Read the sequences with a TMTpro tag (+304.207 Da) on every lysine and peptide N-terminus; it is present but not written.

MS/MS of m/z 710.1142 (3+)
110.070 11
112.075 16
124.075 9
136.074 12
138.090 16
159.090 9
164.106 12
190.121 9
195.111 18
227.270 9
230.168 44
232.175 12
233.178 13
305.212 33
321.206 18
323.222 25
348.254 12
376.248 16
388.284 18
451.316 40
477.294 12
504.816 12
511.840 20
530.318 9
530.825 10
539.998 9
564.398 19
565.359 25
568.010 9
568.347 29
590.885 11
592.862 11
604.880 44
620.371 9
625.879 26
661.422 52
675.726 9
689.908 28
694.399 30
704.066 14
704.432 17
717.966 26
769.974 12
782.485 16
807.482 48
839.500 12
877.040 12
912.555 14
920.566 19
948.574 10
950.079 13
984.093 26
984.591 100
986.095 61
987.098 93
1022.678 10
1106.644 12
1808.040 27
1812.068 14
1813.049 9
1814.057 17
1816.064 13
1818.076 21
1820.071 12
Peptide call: ATLKWILENK
Confidence: 99%
Mods: only the fixed ones; Chemical formula: C81[13C]21H169N17[15N]6O24; Share of listed intensity explained: 35%; Cleavages seen: 9 of 9; Cleavage: one end was not made by the enzyme
Annotation:
- 159.09: imm W
- 305.21: intact tag
- 348.25: a1
- 376.25: b1
- 451.32: y1
- 477.29: b2
- 511.84: b4(2+)
- 565.36: y2
- 604.88: b5(2+)
- 661.42: b6(2+)
- 694.40: y3
- 704.43: precursor-NH3(3+)
- 717.97: b7(2+)
- 769.97: y7(2+)
- 782.49: b8(2+)
- 807.48: y4
- 839.50: b9(2+)
- 877.04: y9(2+)
- 920.57: y5
- 1022.68: b4
- 1106.64: y6

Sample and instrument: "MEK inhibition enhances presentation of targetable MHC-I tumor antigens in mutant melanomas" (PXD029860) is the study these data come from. This one is from Homo sapiens. Conditions of this sample: strain: SK-MEL-28; material: melanoma cells. Proteins were subjected to digestion with trypsin. Spectra were recorded on Orbitrap Exploris 480 using HCD fragmentation.